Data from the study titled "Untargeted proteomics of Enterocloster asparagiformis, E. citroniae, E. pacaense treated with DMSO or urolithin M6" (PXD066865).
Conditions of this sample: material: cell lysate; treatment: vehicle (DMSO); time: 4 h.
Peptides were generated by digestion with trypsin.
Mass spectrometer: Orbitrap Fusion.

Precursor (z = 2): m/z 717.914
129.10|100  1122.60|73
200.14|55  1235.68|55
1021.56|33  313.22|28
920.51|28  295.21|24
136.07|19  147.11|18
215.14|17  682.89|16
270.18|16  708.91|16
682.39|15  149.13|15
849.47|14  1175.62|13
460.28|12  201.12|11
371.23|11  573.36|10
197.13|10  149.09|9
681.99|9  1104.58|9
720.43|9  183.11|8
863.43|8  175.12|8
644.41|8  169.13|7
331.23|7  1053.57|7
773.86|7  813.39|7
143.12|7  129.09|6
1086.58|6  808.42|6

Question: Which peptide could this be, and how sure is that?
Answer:
#1 AKLTTAEFIEAIK - 99%

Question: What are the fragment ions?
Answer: 129.10 = y1-H2O; 147.11 = y1; 183.11 = b2-NH3; 197.13 = internal-LT-H2O; 200.14 = b2; 215.14 = internal-LT; 295.21 = b3-H2O; 313.22 = b3; 331.23 = y3; 460.28 = y4; 573.36 = y5; 682.39 = y12^2; 682.89 = y12^2+i; 708.91 = precursor-H2O^2; 720.43 = y6; 849.47 = y7; 920.51 = y8; 1021.56 = y9; 1086.58 = b10-H2O; 1122.60 = y10; 1175.62 = b11; 1235.68 = y11

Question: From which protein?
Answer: Large ribosomal subunit protein bL12 (rplL, A0A3E2V0Z2, Enterocloster citroniae), residues 2 to 14 (other genes whose proteins hold it: 2).

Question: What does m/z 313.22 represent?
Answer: That's b3 at m/z 313.22, in other words the first 3 residues (AKL), charge 1+.

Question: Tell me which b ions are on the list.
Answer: b2, b3 and b11.

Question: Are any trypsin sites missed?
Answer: 1, C-terminal to K2.